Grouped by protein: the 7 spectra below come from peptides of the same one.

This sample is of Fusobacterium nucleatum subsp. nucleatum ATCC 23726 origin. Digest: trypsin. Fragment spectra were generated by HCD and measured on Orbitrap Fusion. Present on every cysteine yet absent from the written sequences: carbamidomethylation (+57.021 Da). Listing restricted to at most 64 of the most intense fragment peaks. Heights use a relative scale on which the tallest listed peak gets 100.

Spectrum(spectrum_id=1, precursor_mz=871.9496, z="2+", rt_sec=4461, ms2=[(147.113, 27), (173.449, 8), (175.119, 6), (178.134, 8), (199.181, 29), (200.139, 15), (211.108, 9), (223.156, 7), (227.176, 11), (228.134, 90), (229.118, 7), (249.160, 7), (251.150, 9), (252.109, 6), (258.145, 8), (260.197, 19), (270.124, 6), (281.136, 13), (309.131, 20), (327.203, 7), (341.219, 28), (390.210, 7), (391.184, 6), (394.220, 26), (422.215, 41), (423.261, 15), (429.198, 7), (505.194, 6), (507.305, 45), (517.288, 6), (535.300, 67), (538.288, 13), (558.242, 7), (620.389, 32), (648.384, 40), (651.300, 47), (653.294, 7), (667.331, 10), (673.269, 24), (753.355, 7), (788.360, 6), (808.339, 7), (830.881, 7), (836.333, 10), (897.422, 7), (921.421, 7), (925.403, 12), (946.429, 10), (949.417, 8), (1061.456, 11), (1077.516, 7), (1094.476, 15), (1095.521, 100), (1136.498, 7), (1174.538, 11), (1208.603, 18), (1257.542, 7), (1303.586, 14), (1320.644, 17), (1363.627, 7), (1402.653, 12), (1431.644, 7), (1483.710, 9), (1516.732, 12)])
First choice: IIGGGHLPTTEEDYLK
ID confidence: 0.99
Peak assignments: 147.113: y1, 199.181: a2, 223.156: internal-HL-CO, 227.176: b2, 228.134: internal-IGG, 251.150: internal-HL, 252.109: internal-GGH, 260.197: y2, 309.131: internal-GGGH, 341.219: b4, 423.261: y3, 429.198: internal-PTTE, 507.305: a6, 517.288: b6-H2O, 535.300: b6, 538.288: y4, 558.242: internal-PTTEE, 620.389: a7, 648.384: b7, 667.331: y5, 673.269: internal-PTTEED, 897.422: y7, 1077.516: y9-H2O, 1095.521: y9, 1208.603: y10, 1320.644: b13, 1483.710: b14, 1516.732: y14

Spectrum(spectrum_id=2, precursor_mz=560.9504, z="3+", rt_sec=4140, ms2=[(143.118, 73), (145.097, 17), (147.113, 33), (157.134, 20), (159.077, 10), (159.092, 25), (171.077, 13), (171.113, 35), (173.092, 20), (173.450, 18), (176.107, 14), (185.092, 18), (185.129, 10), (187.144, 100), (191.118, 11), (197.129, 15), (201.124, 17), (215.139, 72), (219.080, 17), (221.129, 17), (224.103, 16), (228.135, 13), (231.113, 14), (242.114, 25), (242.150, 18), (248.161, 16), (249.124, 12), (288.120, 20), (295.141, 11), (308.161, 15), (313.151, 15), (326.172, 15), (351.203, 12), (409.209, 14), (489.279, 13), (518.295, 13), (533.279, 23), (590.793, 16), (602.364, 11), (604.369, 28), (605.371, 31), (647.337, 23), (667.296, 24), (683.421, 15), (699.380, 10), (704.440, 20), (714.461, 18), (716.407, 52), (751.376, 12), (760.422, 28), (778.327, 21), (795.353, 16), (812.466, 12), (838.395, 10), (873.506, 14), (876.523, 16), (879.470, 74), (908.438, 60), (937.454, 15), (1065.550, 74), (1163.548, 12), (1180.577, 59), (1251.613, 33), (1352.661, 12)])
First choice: VAGTTADWYNLRGEK
ID confidence: 0.99
Peak assignments: 143.118: a2, 147.113: y1, 159.092: imm(W), 171.113: b2, 228.135: b3, 288.120: internal-TAD, 489.279: y4, 533.279: y8++, 590.793: y9++, 602.364: y5, 699.380: y6-NH3, 716.407: y6, 879.470: y7, 1065.550: y8, 1163.548: y9-NH3, 1180.577: y9, 1251.613: y10, 1352.661: y11

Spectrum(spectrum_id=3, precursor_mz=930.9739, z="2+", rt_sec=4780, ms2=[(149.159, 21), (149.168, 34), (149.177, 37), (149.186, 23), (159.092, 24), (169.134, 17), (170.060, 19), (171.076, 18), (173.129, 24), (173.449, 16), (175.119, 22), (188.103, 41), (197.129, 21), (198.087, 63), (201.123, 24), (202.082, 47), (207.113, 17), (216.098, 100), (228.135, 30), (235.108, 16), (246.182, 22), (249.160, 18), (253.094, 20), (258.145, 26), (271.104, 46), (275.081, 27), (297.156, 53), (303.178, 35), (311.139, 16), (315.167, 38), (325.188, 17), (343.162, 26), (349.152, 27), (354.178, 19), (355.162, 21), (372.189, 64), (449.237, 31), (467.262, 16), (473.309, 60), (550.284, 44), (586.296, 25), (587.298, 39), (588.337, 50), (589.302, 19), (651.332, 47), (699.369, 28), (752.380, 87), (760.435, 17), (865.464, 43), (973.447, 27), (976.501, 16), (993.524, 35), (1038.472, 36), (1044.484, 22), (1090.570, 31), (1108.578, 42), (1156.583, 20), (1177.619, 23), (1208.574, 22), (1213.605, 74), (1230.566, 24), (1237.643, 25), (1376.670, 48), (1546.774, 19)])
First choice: NTVGLYGYQITTTNTSK
ID confidence: 0.99
Peak assignments: 173.129: internal-TV-CO, 188.103: a2, 198.087: b2-H2O, 201.123: internal-TV, 216.098: b2, 258.145: internal-TVG, 297.156: b3-H2O, 315.167: b3, 349.152: internal-GYQ, 354.178: b4-H2O, 355.162: b4-NH3, 372.189: b4, 449.237: y4, 467.262: b5-H2O, 550.284: y5, 651.332: y6, 752.380: y7, 865.464: y8, 976.501: y9-NH3, 993.524: y9, 1156.583: y10, 1213.605: y11, 1376.670: y12, 1546.774: y14

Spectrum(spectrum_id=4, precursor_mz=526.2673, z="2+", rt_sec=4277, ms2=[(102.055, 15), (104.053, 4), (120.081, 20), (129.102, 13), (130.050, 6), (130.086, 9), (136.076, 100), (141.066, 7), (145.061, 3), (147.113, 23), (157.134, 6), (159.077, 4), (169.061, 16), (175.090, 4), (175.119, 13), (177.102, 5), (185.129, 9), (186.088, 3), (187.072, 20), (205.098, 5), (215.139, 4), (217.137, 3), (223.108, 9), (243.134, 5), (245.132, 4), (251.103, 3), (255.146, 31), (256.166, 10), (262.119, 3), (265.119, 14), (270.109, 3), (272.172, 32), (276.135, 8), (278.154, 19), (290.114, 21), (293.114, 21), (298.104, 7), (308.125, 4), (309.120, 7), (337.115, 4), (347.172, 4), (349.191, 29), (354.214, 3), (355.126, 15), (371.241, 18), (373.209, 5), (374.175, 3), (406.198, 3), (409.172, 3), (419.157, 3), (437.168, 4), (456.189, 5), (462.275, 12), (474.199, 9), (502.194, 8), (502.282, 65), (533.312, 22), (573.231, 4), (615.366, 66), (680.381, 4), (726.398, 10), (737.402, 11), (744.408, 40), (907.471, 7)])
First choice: GSYEIMVPR
ID confidence: 0.99
Peak assignments: 102.055: imm(E), 104.053: imm(M), 136.076: imm(Y), 145.061: b2, 175.119: y1, 217.137: internal-IM-CO, 223.108: internal-SY-CO, 243.134: y4-NH3++, 245.132: internal-IM, 251.103: internal-SY, 255.146: y2-NH3, 265.119: internal-YE-CO, 272.172: y2, 290.114: b3-H2O, 293.114: internal-YE, 308.125: b3, 354.214: y3-NH3, 371.241: y3, 374.175: internal-EIM, 406.198: internal-YEI, 409.172: a4, 419.157: b4-H2O, 437.168: b4, 502.282: y4, 615.366: y5, 726.398: y6-H2O, 744.408: y6, 907.471: y7
Likely also present: EGEGFAIAMK (2+), giving 147.113: y1, 187.072: b2, 278.154: y2, 349.191: y3, 462.275: y4, 533.312: y5, 680.381: y6, 737.402: y7

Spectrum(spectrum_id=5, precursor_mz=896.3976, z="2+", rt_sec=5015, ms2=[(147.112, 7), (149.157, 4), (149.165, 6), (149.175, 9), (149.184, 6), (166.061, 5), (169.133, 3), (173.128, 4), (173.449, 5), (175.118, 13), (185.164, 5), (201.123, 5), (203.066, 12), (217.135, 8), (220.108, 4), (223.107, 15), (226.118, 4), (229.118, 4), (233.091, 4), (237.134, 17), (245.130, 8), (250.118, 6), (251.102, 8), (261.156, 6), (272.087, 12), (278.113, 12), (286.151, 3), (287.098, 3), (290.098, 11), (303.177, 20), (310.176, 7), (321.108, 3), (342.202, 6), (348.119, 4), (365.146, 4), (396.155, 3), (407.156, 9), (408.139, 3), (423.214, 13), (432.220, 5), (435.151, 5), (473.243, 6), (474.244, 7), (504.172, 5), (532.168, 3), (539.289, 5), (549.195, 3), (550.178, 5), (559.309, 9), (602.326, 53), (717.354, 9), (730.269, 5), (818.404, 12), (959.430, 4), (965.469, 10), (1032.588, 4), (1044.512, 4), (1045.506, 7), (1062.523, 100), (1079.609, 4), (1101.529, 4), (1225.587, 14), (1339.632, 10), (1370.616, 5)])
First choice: SDSYNYPFTDGLEQR
ID confidence: 0.99
Peak assignments: 175.118: y1, 203.066: b2, 217.135: internal-PF-CO, 223.107: internal-SY-CO, 233.091: internal-SY-H2O, 245.130: internal-PF, 250.118: internal-YN-CO, 251.102: internal-SY, 272.087: b3-H2O, 278.113: internal-YN, 286.151: y2-NH3, 290.098: b3, 303.177: y2, 365.146: internal-SYN, 432.220: y3, 435.151: b4-H2O, 549.195: b5-H2O, 550.178: b5-NH3, 602.326: y5, 717.354: y6, 730.269: b6, 818.404: y7, 965.469: y8, 1044.512: y9-H2O, 1045.506: y9-NH3, 1062.523: y9, 1225.587: y10, 1339.632: y11

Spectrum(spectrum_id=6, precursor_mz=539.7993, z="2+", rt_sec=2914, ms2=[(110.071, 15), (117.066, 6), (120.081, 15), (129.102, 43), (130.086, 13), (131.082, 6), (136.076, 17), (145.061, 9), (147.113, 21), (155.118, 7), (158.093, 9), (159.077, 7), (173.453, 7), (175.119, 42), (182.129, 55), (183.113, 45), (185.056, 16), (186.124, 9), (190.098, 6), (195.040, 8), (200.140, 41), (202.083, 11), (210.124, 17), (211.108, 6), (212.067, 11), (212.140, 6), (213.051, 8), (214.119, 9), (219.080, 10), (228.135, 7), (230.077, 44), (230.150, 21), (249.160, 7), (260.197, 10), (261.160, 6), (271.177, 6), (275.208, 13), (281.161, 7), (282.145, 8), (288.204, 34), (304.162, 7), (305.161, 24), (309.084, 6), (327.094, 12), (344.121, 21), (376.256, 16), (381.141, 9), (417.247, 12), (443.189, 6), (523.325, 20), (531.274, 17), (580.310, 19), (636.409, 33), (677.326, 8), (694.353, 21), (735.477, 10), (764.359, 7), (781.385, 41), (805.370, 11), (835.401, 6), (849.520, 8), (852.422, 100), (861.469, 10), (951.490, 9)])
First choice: DNNVLFTKK
ID confidence: 0.99
Peak assignments: 120.081: imm(F), 129.102: y1-H2O, 130.086: y1-NH3, 147.113: y1, 202.083: a2, 212.067: b2-H2O, 213.051: b2-NH3, 230.077: b2, 275.208: y2, 327.094: b3-NH3, 344.121: b3, 376.256: y3, 443.189: b4, 523.325: y4, 636.409: y5, 735.477: y6, 849.520: y7
Likely also present: QVASNYELR (2+), giving 175.119: y1, 228.135: b2, 288.204: y2, 417.247: y3, 580.310: y4, 694.353: y5, 781.385: y6, 852.422: y7, 951.490: y8

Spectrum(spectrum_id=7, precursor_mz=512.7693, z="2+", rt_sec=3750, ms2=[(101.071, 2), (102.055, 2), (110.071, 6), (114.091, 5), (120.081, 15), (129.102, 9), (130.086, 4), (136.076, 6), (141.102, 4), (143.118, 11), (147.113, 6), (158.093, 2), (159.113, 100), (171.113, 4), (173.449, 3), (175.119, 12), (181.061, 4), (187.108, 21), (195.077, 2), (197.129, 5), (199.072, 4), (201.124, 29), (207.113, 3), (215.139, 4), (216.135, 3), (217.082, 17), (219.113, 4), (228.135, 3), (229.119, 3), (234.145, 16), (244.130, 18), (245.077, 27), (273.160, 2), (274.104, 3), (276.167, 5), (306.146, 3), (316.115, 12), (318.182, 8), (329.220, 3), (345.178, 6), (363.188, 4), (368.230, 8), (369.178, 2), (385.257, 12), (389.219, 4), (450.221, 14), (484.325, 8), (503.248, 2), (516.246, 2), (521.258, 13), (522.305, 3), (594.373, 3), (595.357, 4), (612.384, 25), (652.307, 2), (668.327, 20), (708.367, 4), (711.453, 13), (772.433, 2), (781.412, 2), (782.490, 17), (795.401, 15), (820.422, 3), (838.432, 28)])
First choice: SVGLFASESK
ID confidence: 0.99
Peak assignments: 102.055: imm(E), 120.081: imm(F), 129.102: y1-H2O, 130.086: y1-NH3, 143.118: internal-GL-CO, 147.113: y1, 159.113: a2, 171.113: internal-GL, 187.108: b2, 199.072: internal-SE-H2O, 216.135: a3, 217.082: internal-SE, 219.113: internal-FA, 234.145: y2, 244.130: b3, 306.146: internal-FAS, 318.182: internal-GLF, 345.178: y3-H2O, 363.188: y3, 389.219: internal-GLFA, 450.221: y4, 503.248: y5-H2O, 521.258: y5, 668.327: y6, 781.412: y7, 820.422: y8-H2O, 838.432: y8

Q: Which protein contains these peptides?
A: Autotransporter beta-domain protein (HMPREF0397_0488, D5RBA3).